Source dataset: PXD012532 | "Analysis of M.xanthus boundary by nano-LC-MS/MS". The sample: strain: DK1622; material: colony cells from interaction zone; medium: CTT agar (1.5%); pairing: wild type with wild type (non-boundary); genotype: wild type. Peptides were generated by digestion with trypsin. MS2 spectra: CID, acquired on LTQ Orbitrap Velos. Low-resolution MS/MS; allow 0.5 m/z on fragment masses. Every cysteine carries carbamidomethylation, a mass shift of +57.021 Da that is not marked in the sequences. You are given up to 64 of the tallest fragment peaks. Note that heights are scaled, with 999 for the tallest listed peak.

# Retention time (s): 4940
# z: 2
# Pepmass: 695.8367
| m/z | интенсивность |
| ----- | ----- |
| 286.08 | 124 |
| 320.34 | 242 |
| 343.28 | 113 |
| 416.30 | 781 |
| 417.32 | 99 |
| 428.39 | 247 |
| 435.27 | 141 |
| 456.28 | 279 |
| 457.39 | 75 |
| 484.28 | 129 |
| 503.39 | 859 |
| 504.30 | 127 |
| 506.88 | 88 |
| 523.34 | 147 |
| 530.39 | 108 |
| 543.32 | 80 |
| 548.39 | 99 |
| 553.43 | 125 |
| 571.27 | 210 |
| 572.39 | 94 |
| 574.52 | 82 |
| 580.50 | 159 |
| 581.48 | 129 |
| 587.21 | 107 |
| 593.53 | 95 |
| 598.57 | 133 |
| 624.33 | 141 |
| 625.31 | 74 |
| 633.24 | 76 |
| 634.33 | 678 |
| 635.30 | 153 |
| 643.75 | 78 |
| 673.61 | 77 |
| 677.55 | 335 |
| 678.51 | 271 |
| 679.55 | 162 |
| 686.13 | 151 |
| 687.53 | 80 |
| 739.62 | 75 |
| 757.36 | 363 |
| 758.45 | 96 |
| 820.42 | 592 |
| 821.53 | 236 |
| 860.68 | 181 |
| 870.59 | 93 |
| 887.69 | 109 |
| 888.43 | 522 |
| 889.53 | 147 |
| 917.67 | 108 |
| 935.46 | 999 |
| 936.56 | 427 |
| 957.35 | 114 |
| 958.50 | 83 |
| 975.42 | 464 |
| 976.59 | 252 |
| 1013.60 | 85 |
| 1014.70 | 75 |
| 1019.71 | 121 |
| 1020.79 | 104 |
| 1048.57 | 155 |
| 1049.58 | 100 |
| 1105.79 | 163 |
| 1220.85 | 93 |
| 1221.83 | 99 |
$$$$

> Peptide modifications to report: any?
No, none.

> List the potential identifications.
GIDGLDWMSPATK
Match probability: 99%

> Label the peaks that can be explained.
935.46 -> y8, 503.39 -> y5, 416.30 -> y4, 634.33 -> y6, 820.42 -> y7, 888.43 -> b8, 975.42 -> b9, 936.56 -> y8 iso1, 757.36 -> b7, 456.28 -> b5, 976.59 -> b9 iso1, 821.53 -> y7 iso1, 571.27 -> b6, 1048.57 -> y9, 635.30 -> y6 iso1, 889.53 -> b8 iso1, 504.30 -> y5 iso1, 553.43 -> y10^2+ or b6-18, 286.08 -> b3, 957.35 -> b9-18, 343.28 -> b4, 1049.58 -> y9 iso1, 417.32 -> y4 iso1, 758.45 -> b7 iso1, 572.39 -> b6 iso1, 958.50 -> b9-18 iso1, 543.32 -> a6, 457.39 -> b5 iso1